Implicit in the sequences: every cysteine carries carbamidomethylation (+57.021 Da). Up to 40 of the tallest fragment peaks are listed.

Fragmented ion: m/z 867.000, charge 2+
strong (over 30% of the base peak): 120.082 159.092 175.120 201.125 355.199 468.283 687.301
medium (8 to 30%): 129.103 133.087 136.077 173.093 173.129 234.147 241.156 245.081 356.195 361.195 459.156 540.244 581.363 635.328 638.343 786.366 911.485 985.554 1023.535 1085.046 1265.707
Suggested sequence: [Formyl]-VINLILQYLSNSISK
Match probability: 85%
PTMs: formylation on the N-terminus | Share of listed intensity explained: 39% | Bonds covered: 8 of 14 | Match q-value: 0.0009 | Precursor neutral mass: 1731.985 Da
Assigned peaks: 129.103 y1-H2O | 136.077 imm. Y | 234.147 y2 | 241.156 b2 | 355.199 b3 | 468.283 b4 | 581.363 b5 | 635.328 y6 | 911.485 y8 | 985.554 b8 | 1265.707 y11

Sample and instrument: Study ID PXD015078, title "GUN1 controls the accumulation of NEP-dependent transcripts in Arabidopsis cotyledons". Origin (species): Arabidopsis thaliana. Experimental condition: strain: Col-0; genotype: wild type; material: seedlings (cotyledons); treatment: lincomycin; time: 6 days after sowing; extract: soluble protein fraction. Digestion of the proteins employed trypsin. Note that the instrument was Q Exactive.